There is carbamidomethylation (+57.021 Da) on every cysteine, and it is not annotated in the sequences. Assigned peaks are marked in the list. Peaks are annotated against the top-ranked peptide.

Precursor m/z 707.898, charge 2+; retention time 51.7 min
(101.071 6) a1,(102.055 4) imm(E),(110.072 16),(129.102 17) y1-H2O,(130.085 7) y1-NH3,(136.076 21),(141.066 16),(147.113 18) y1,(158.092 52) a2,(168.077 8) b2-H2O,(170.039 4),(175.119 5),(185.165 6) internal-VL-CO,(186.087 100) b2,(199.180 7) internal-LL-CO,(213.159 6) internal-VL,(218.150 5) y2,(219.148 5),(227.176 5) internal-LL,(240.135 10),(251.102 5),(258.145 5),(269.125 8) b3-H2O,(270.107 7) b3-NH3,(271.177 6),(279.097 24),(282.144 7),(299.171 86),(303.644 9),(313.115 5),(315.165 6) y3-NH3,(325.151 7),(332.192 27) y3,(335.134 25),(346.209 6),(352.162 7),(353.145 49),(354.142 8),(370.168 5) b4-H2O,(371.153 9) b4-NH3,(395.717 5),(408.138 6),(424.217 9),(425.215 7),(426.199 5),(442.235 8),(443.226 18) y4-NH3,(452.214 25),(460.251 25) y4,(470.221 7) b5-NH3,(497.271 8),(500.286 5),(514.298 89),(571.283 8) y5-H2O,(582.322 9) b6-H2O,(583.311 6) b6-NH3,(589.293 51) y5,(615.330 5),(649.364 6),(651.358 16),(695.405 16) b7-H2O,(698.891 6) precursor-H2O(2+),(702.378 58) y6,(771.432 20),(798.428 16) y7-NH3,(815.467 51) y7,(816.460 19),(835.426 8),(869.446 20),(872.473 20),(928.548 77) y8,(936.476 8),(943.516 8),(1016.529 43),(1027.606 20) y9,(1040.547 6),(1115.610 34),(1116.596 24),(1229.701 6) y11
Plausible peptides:
* QGTTVLLIEQNAK [99%]
Elemental formula: C61H107N17O21
Theoretical neutral mass: 1413.7827 Da
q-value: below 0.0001
Order not shown by the fragments: Q1-G2
Likely also present: NAIVFAFHPAAQK/2 at m/z 707.39, with b3 299.17, y3 346.21, y5 514.30, y6 651.36, y9 1016.53

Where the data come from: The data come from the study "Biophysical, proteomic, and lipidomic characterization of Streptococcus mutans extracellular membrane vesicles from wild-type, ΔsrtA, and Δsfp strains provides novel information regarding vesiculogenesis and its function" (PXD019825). Sampled organism(s): Streptococcus mutans serotype C. Experimental condition: material: cytoplasmic membrane; medium: Terleckyj defined medium; genotype: sfp deletion. Protein cleavage by trypsin. The instrument was Q Exactive HF.